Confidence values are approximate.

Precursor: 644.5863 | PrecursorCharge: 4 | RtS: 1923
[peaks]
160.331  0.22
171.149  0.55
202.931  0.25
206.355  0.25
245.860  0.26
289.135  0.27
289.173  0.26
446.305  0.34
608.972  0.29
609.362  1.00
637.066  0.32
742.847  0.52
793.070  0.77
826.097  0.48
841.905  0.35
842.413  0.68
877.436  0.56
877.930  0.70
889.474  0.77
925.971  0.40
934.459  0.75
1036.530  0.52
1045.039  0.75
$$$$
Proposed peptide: VVC[Carbamidomethyl]KPGSITPHTEFEANVYVLSK
Reliability: 90%
Modifications: carbamidomethylation on C3 | Theoretical neutral mass: 2574.3152 Da | Precursor mass error: +0.3 ppm | Share of listed intensity explained: 56% | Order not fixed by the main ion series: C3-K4, P5-A16, Y19-K23
Identified fragments:
a2: 171.15
C[Carbamidomethyl]K internal: 289.14
y5: 609.36
y21+++: 793.07
y22+++: 826.10
b16++: 877.44
b16++ iso1: 877.93
b17++: 934.46
y19-NH3++: 1036.53
y19++: 1045.04

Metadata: The sample material stems from Ferrimicrobium acidiphilum DSM 19497. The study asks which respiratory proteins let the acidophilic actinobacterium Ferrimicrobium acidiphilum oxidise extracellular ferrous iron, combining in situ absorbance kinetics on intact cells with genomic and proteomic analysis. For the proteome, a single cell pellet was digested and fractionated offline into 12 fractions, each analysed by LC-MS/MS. Sample details: strain: DSM 19497; material: cells. Digestion of the proteins employed trypsin. Fragment spectra were generated by HCD and measured on Orbitrap Fusion.